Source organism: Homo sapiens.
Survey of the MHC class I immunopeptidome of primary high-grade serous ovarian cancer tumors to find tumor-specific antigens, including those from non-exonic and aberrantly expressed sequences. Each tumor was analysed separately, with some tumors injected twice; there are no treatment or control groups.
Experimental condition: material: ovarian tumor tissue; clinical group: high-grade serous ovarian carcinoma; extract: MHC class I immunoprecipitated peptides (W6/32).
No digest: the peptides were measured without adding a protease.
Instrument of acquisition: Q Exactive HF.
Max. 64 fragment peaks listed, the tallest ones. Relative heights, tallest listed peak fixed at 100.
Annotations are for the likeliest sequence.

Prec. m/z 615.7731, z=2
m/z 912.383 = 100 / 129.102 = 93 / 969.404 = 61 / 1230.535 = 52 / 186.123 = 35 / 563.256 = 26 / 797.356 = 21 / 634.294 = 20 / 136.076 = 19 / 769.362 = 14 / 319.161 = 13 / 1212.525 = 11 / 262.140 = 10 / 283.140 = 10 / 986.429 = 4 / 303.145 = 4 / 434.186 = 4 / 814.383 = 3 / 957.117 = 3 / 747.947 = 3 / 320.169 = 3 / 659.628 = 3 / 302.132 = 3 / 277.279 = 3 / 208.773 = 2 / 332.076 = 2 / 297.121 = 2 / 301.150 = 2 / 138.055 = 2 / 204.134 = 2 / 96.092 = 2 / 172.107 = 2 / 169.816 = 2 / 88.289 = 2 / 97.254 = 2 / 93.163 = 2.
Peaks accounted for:
136.076 Imm-Y
186.123 int(GK)
262.140 y2
301.150 y3-18
302.132 y3-17
303.145 b2-17
319.161 y3
320.169 b2
434.186 y4
563.256 b4
634.294 b5
769.362 a6
797.356 b6
912.383 b7
969.404 b8
1230.535 prec
Proposed sequence: YRQDAYDGKD
Match confidence: 99%
Not ruled out: none
PTMs: none
Elemental formula: C52H75N15O20
Calculated monoisotopic mass: 1229.5313 Da
Error: +0.3 ppm
Explained intensity: 72%
Bonds covered: 6 of 9
Precursor neutral mass: 1229.532 Da
Residues the ladder does not order: Y1-R2, Q3-D4, K9-D10